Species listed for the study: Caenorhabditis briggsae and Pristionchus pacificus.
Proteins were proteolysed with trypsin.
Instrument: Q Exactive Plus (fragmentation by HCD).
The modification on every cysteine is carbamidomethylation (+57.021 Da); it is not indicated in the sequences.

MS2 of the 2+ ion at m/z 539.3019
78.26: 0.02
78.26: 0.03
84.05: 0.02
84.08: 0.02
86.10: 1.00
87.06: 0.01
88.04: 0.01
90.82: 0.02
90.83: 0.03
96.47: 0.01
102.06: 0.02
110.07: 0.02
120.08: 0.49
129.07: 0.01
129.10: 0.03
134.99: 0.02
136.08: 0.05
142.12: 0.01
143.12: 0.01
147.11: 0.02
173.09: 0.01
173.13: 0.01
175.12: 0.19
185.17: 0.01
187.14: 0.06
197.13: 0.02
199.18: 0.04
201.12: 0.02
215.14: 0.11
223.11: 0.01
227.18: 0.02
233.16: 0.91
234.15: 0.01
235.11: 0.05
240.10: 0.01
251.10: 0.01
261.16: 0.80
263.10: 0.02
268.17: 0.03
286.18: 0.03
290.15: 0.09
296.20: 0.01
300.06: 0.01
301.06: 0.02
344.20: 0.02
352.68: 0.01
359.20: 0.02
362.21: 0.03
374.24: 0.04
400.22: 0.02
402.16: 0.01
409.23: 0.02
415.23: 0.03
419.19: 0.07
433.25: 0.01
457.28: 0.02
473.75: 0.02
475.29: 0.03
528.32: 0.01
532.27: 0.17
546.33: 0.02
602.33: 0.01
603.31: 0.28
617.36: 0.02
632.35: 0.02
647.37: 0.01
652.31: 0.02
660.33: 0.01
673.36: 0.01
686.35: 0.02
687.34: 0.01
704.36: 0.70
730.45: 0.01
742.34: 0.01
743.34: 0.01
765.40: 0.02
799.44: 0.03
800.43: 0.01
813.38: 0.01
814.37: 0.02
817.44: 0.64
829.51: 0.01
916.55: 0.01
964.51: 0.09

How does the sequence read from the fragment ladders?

Precursor record: m/z 539.3019 | charge 2+ | neutral mass 1076.589 Da.

y-ion ladder, read starting at the C-terminus, from H2O plus a proton (19.018):
y1 175.12: +156.10 = R
y2 290.15: +115.03 = D
y3 419.19: +129.04 = E
y4 532.27: +113.08 = L/I
y5 603.31: +71.04 = A
y6 704.36: +101.05 = T
y7 817.44: +113.08 = L/I
y8 964.51: +147.07 = F
The last y ion falls 113.09 short of MH+, which corresponds to L/I

The b ions, taken from the N-terminus, build up from a proton (1.007):
b2 261.16: +260.15 = a gap that could be F + L/I
b3 374.24: +113.08 = L/I
b4 475.29: +101.05 = T
b5 546.33: +71.04 = A

The matched peptide is LFITAIEDR, calculated mass 1076.587 Da. The masses do not tell L from I, so that choice is not read from the ladders.

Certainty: confident
Marked peaks: [(86.10, "imm L/I"), (233.16, "a2"), (261.16, "b2"), (704.36, "y6"), (817.44, "y7"), (120.08, "imm F"), (603.31, "y5"), (175.12, "y1"), (532.27, "y4"), (215.14, "IT internal"), (290.15, "y2"), (964.51, "y8"), (419.19, "y3"), (187.14, "IT-CO internal"), (374.24, "b3"), (268.17, "ITA-H2O internal"), (362.21, "FIT internal"), (286.18, "ITA internal"), (475.29, "b4"), (84.05, "imm E-H2O"), (102.06, "imm E"), (400.22, "y7-H2O²⁺"), (546.33, "b5"), (409.23, "y7²⁺"), (457.28, "b4-H2O"), (197.13, "IT-H2O internal"), (473.75, "y8-H2O²⁺"), (344.20, "FIT-H2O internal"), (686.35, "y6-H2O"), (173.09, "TA internal"), (352.68, "y6²⁺"), (528.32, "b5-H2O"), (687.34, "y6-NH3"), (433.25, "FITA internal"), (402.16, "y3-NH3"), (88.04, "imm D")]